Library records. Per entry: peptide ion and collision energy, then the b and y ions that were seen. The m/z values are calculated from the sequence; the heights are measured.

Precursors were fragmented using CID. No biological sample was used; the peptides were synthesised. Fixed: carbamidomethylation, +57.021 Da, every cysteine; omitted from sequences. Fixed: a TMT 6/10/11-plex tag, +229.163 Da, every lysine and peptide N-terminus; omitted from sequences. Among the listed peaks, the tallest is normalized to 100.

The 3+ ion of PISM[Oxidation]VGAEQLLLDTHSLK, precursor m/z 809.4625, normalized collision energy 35
357.229 14 y4(2+)
376.276 57 y1
407.753 19 y5(2+)
440.307 24 b2
465.266 14 y6(2+)
489.360 48 y2
521.808 19 y7(2+)
527.339 10 b3
576.392 100 y3
578.350 24 y8(2+)
634.892 10 y9(2+)
674.374 33 b4
698.922 10 y10(2+)
713.451 81 y4
763.443 19 y11(2+)
773.443 52 b5
814.498 24 y5
827.472 19 y13(2+)
830.464 19 b6
877.006 10 y14(2+)
901.501 38 b7
925.998 29 b15(2+)
929.525 71 y6
950.524 10 y15(2+)
969.514 33 b16(2+)
994.040 10 y16(2+)
1026.056 24 b17(2+)
1030.544 19 b8
1042.609 62 y7
1155.693 24 y8
1158.603 19 b9
1268.778 5 y9
1271.687 14 b10
1384.771 10 b11
1497.855 5 b12
1612.882 10 b13
1713.929 5 b14

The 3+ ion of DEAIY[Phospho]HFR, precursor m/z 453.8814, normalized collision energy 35
175.119 9 y1
230.127 16 y3(2+)
322.187 35 y2
345.197 20 b1
351.642 46 y4(2+)
408.184 43 y5(2+)
443.702 21 y6(2+)
459.246 21 y3
474.240 36 b2
508.223 8 y7(2+)
519.728 22 b6(2+)
545.277 100 b3
593.263 7 b7(2+)
658.361 48 b4
702.276 75 y4
815.360 6 y5
901.391 14 b5

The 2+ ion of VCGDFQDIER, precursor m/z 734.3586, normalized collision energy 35
304.162 2 y2
329.239 14 b1
417.246 55 y3
461.717 2 y7(2+)
489.269 7 b2
490.228 2 y8(2+)
532.273 3 y4
546.291 4 b3
570.243 1 y9(2+)
660.331 8 y5
661.318 90 b4
807.400 91 y6
808.386 28 b5
922.427 3 y7
936.445 12 b6
979.448 11 y8
1051.472 100 b7
1139.479 34 y9
1164.556 13 b8
1293.598 26 b9

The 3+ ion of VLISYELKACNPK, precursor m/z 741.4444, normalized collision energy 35
329.239 26 b1
374.205 2 y4(2+)
376.276 18 y1
442.323 31 b2
473.328 60 y2
555.407 27 b3
587.371 12 y3
588.352 24 y6(2+)
642.439 18 b4
644.894 62 y7(2+)
702.947 88 b8(2+)
709.416 95 y8(2+)
747.402 11 y4
790.947 23 y9(2+)
805.502 10 b5
818.439 52 y5
834.463 75 y10(2+)
875.502 72 b11(2+)
891.005 33 y11(2+)
924.029 9 b12(2+)
934.545 27 b6
947.547 100 y12(2+)
1047.629 13 b7
1175.697 4 y6
1288.781 2 y7
1404.887 2 b8
1475.924 1 b9
1635.954 1 b10
1749.997 2 b11

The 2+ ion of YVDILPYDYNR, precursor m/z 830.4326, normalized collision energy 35
365.661 5 y5(2+)
393.234 17 b1
452.225 52 y3
492.302 11 b2
567.252 3 y4
607.329 100 b3
720.413 50 b4
730.315 3 y5
833.497 13 b5
930.550 2 b6
940.452 18 y7
1053.536 64 y8
1093.613 3 b7
1168.563 17 y9
1208.640 42 b8
1267.632 16 y10
1371.703 2 b9
1485.746 5 b10

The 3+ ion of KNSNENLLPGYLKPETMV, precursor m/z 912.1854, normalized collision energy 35
394.755 1 b3(2+)
451.777 2 b4(2+)
516.298 5 b5(2+)
573.319 33 b6(2+)
576.270 7 y5
629.861 67 b7(2+)
682.378 26 y10(2+)
686.403 100 b8(2+)
734.930 1 b9(2+)
738.920 4 y11(2+)
763.441 4 b10(2+)
788.503 10 b3
795.462 5 y12(2+)
844.972 7 b11(2+)
901.514 3 b12(2+)
933.528 7 y6
1046.612 4 y7
1080.143 23 b13(2+)
1145.631 1 b6
1209.675 2 y8
1258.716 3 b7
1266.697 2 y9
1363.749 31 y10
1371.800 13 b8
1476.833 2 y11

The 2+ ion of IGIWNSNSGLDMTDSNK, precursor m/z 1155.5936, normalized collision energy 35
343.254 4 b1
376.276 10 y1
400.276 12 b2
490.319 6 y2
513.360 22 b3
576.792 3 y8(2+)
577.351 100 y3
692.378 14 y4
699.439 15 b4
749.356 1 y12(2+)
793.425 14 y5
813.482 24 b5
900.514 11 b6
924.466 75 y6
1014.557 16 b7
1039.493 22 y7
1101.589 11 b8
1158.610 2 b9
1209.598 14 y9
1271.695 13 b10
1296.630 13 y10
1386.721 60 b11
1410.673 9 y11
1497.705 14 y12
1517.762 7 b12
1611.748 13 y13
1618.810 7 b13
1733.837 51 b14
1797.828 11 y14
1820.869 3 b15
1910.911 2 y15
1934.911 4 b16
1967.933 9 y16

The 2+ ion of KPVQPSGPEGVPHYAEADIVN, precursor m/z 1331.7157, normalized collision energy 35
587.428 33 b1
718.419 5 b10(2+)
755.862 3 y14(2+)
767.953 10 b11(2+)
783.549 9 b3
784.373 13 y15(2+)
885.009 11 b13(2+)
911.608 35 b4
940.445 1 y18(2+)
966.541 19 b14(2+)
1002.059 11 b15(2+)
1066.581 24 b16(2+)
1095.693 7 b6
1102.099 10 b17(2+)
1128.532 18 y10
1152.714 10 b7
1159.613 100 b18(2+)
1216.155 52 b19(2+)
1265.689 62 b20(2+)
1284.622 4 y12
1378.809 15 b9
1435.831 10 b10
1510.717 2 y14
1534.899 85 b11
1567.739 2 y15
1631.952 2 b12
1751.823 7 y17
1769.011 4 b13
1932.074 1 b14

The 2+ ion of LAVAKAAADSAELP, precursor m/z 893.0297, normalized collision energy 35
577.887 2 b8(2+)
635.400 12 b9(2+)
636.854 2 y11(2+)
678.916 3 b10(2+)
714.435 6 b11(2+)
778.956 59 b12(2+)
835.498 100 b13(2+)
844.405 2 y9

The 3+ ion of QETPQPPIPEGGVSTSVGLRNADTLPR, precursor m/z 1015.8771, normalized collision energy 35
358.229 5 b1
486.303 46 y4
487.271 24 b2
556.812 2 y10(2+)
588.319 24 b3
685.372 1 b4
700.386 2 y13(2+)
743.902 1 y14(2+)
786.410 4 y7
793.436 10 y15(2+)
813.430 33 b5
821.947 2 y16(2+)
850.458 17 y17(2+)
910.483 4 b6
963.506 21 y19(2+)
1068.574 5 y21(2+)
1117.100 55 y22(2+)
1120.620 15 b8
1130.610 3 b20(2+)
1181.130 3 y23(2+)
1187.632 1 b21(2+)
1223.150 5 b22(2+)
1229.656 97 y24(2+)
1280.664 100 b23(2+)
1331.188 2 b24(2+)
1344.701 9 y26(2+)
1346.715 9 b10
1387.730 11 b25(2+)
1399.765 2 y13
1403.737 1 b11
1436.256 11 b26(2+)
1559.827 1 b13
1585.866 2 y15
1699.909 2 y17
1747.906 7 b15

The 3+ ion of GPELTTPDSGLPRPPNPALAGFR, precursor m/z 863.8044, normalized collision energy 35
287.192 2 b1
450.246 1 y4
513.287 10 b3
520.288 7 y10(2+)
598.338 1 y11(2+)
626.371 5 b4
646.865 5 y12(2+)
703.407 1 y13(2+)
727.419 6 b5
731.420 6 y7
775.434 100 y15(2+)
775.922 91 b13(2+)
824.449 2 b14(2+)
828.466 20 b6
832.947 3 y16(2+)
845.463 3 y8
881.473 7 y17(2+)
929.997 5 b16(2+)
931.997 2 y18(2+)
942.516 2 y9
982.521 3 y19(2+)
1014.042 6 b18(2+)
1039.568 41 y10
1040.546 64 b8
1070.584 8 b19(2+)
1103.584 1 y21(2+)
1106.102 6 b20(2+)
1134.613 6 b21(2+)
1152.111 16 y22(2+)
1184.600 5 b10
1195.669 1 y11
1208.147 8 b22(2+)
1297.684 5 b11
1549.860 1 y15
1550.838 1 b13

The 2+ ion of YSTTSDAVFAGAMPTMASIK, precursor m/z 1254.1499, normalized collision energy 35
376.276 6 y1
393.234 3 b1
480.266 4 b2
489.360 8 y2
576.392 9 y3
581.313 6 b3
647.429 11 y4
653.857 2 y11(2+)
682.361 9 b4
769.393 6 b5
778.469 7 y5
812.444 2 y14(2+)
879.517 4 y6
884.420 86 b6
955.457 40 b7
976.570 100 y7
1054.525 77 b8
1107.610 44 y8
1178.647 13 y9
1201.594 41 b9
1235.669 44 y10
1272.631 27 b10
1306.706 33 y11
1329.652 17 b11
1400.690 50 b12
1453.774 54 y12
1531.730 49 b13
1552.843 8 y13
1623.880 42 y14
1729.830 2 b15
1738.907 3 y15
1825.939 4 y16
1860.871 3 b16
1926.987 4 y17
1931.908 6 b17

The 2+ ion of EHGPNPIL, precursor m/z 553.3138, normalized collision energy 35
342.239 9 y3
359.213 3 b1
374.211 1 y7(2+)
382.698 31 b5(2+)
431.224 60 b6(2+)
487.766 100 b7(2+)
496.272 16 b2
610.356 6 y6
747.415 3 y7
764.389 29 b5

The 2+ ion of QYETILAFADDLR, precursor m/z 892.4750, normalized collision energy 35
288.203 100 y2
358.229 35 b1
403.230 28 y3
404.203 13 y7(2+)
518.257 3 y4
521.292 20 b2
589.294 9 y5
632.333 1 y11(2+)
650.335 41 b3
713.864 3 y12(2+)
736.362 27 y6
751.382 36 b4
807.400 27 y7
864.466 60 b5
920.484 23 y8
977.551 44 b6
1033.568 11 y9
1048.588 41 b7
1134.615 20 y10
1195.656 12 b8
1263.658 9 y11
1266.693 8 b9
1381.720 12 b10
1426.721 12 y12
1496.747 24 b11
1609.831 4 b12